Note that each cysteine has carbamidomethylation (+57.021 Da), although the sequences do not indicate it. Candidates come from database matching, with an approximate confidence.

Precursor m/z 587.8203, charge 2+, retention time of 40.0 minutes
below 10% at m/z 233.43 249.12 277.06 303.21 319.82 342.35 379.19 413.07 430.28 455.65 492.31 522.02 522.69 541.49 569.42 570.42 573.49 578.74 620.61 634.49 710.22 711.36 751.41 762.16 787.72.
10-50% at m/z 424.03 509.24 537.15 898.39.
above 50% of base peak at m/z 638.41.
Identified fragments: 638.41 y(7), 319.82 y(7)++, 751.41 y(8), 898.39 y(9), 277.06 b(2), 424.03 b(3), 537.15 b(4), 762.16 b(7), 249.12 a(2), 509.24 a(4), 578.74 precursor-H2O++
Sequences that fit: {"LYFIPGASHGL": "confident, 99%"}
PTMs: none
Elemental formula: C57H83N13O14
Theoretical neutral mass: 1173.6182 Da
Precursor error: +6.6 ppm
Peptide ends: one end was not made by the enzyme

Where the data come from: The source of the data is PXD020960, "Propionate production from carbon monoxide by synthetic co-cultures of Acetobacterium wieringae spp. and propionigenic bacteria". Species listed for the study: Acetobacterium wieringae and Anaerotignum neopropionicum DSM 3847. Recorded for this sample: strain: Acetobacterium wieringae strain JM + Anaerotignum neopropionicum DSM 3847; material: cell pellet; treatment: carbon monoxide with 20 mM acetate; medium: basal medium with 1 mM formate, 0.1 g/L yeast extract, 20 mM acetate, CO/N2/CO2 (50:30:20) headspace; time: day 15; extract: SDS lysate, in-gel trypsin digest; fraction: gel slice 3. Proteolysis: trypsin. Measured on LTQ Orbitrap (CID). MS2 resolution: low (0.5 m/z tolerance).